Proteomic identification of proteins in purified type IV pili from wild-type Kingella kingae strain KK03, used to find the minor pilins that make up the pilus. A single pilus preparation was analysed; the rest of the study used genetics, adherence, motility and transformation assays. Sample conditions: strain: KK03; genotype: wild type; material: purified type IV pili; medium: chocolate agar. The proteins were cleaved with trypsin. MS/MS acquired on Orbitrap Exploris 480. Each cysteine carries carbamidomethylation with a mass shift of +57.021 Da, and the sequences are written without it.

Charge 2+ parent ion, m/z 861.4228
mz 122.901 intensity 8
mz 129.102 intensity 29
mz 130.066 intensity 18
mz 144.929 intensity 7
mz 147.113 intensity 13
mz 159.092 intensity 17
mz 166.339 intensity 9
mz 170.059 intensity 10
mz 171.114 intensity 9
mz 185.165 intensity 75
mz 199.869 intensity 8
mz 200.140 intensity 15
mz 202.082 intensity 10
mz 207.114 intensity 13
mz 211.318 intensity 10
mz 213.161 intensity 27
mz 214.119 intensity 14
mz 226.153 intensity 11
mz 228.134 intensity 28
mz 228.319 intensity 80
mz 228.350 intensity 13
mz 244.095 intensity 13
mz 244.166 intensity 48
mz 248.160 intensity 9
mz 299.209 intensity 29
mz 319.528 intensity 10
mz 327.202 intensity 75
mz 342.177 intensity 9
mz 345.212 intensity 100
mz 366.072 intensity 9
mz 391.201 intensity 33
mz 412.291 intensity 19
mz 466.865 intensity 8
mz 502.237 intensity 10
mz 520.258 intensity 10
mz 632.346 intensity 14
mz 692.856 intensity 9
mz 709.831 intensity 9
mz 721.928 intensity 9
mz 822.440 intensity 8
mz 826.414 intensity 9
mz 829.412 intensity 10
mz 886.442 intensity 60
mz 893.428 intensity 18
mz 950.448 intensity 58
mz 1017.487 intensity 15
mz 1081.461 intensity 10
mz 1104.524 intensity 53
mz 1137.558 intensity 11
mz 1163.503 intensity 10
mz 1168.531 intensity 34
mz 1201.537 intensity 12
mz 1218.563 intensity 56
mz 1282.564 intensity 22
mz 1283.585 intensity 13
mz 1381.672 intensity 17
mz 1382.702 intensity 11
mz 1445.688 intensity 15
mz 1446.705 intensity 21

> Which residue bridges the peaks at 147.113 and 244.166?
The two peaks differ by 97.053; this matches proline (P), residue mass 97.053.

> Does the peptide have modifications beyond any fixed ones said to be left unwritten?
Yes, the following: oxidation on M11 and oxidation on M14.

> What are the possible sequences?
IVGGINSMGNM(ox)IQM(ox)PK
Confidence in the match: very high, 99%

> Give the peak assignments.
147.113 is y(1); 244.166 is y(2); 391.201 is y(3); 632.346 is y(5); 893.428 is y(7); 950.448 is y(8); 1168.531 is y(10); 1282.564 is y(11); 213.161 is b(2); 327.202 is b(4); 129.102 is y(1)-H2O; 502.237 is y(4)-NH3; 1017.487 is y(9)-CH4SO; 1104.524 is y(10)-CH4SO; 1218.563 is y(11)-CH4SO; 1445.688 is y(14)-CH4SO; 185.165 is a(2); 299.209 is a(4); 214.119 is internal VGG; 228.134 is internal GGI; 342.177 is internal GGIN